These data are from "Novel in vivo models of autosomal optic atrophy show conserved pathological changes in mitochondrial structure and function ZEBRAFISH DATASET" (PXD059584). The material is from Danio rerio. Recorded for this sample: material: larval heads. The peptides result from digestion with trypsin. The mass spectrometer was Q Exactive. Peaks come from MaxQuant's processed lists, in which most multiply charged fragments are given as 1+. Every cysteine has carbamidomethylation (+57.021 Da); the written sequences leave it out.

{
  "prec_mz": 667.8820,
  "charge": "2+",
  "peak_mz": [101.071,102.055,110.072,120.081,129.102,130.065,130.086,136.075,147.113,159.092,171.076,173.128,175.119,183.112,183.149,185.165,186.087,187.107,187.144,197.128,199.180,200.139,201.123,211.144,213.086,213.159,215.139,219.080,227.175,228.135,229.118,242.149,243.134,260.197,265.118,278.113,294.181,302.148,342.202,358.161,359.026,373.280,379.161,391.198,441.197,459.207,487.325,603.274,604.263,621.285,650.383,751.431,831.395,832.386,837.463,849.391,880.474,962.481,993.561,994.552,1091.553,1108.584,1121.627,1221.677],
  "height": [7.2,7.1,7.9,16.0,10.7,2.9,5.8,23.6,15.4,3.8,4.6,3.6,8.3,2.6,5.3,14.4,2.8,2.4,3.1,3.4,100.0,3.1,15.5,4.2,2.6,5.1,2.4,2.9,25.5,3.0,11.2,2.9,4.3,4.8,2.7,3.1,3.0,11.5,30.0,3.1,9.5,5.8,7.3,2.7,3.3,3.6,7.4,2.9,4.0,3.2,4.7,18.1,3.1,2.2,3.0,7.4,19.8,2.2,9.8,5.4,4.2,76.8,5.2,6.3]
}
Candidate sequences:
* IIDLETYNLLK (near certain)
Modifications: none
Chemical formula: C62H103N13O19
Calculated mass: 1333.7493 Da
Bond coverage: 10 of 10
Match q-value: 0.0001
Taxon: Danio rerio
Neutral mass: 1333.749 Da
Stretches of unproven order: none
Fragment matches: 102.055 = imm E; 129.102 = y1-H2O; 130.086 = y1-NH3; 136.075 = imm Y; 147.113 = y1; 199.180 = a2; 200.139 = int NL-CO; 201.123 = int ID-CO; 215.139 = int LE-CO; 227.175 = b2; 228.135 = int NL; 229.118 = int ID; 243.134 = int LE; 260.197 = y2; 265.118 = int TY; 278.113 = int YN; 342.202 = b3; 358.161 = int DLE; 373.280 = y3; 379.161 = int TYN; 391.198 = int YNL; 459.207 = int DLET; 487.325 = y4; 650.383 = y5; 751.431 = y6; 880.474 = y7; 962.481 = b8; 993.561 = y8; 1091.553 = y9-NH3; 1108.584 = y9; 1221.677 = y10